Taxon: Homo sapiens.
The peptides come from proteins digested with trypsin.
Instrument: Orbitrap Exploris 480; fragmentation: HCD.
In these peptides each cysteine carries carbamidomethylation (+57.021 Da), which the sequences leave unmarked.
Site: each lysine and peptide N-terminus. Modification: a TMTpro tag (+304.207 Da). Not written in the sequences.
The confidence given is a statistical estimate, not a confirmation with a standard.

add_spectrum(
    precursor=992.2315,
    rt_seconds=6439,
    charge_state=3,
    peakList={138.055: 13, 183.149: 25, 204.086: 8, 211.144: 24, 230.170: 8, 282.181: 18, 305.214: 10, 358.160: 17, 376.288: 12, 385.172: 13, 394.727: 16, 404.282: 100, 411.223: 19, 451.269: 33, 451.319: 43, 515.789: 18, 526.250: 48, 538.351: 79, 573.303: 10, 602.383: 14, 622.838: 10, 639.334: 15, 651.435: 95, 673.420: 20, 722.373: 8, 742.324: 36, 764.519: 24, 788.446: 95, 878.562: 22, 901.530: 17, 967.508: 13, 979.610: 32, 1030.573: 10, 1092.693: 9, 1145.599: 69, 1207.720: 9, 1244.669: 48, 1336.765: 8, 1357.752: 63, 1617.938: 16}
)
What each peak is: 451.319 is y1 +K; 538.351 is y2 +S; 651.435 is y3 +L; 764.519 is y4 +I; 878.562 is y5 +N; 979.610 is y6 +T; 1092.693 is y7 +I; 1207.720 is y8 +D; 1336.765 is y9 +E; 1617.938 is y12 +PLA; 404.282 is b1 +V; 602.383 is b3 +PT; 673.420 is b4 +A; 788.446 is b5 +D; 901.530 is b6 +L; 1030.573 is b7 +E; 1145.599 is b8 +D; 1244.669 is b9 +V; 1357.752 is b10 +L; 376.288 is a1; 183.149 is int LP-CO; 211.144 is int LP; 282.181 is int PLA; 358.160 is int DLE; 385.172 is int PTAD; 411.223 is int PLAE; 526.250 is int PLAED; 639.334 is int PLAEDI; 305.214 is whole tag
ID: VPTADLEDVLPLAEDITNILSK [high, 99%]
Modifications: only the fixed ones | Chemical formula: C121[13C]14H226N26[15N]4O43 | Monoisotopic mass: 2973.6771 Da | Matched intensity: 85% | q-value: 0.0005 | Species: Homo sapiens | Residues whose order the peaks leave open: P2-T3, P11-A13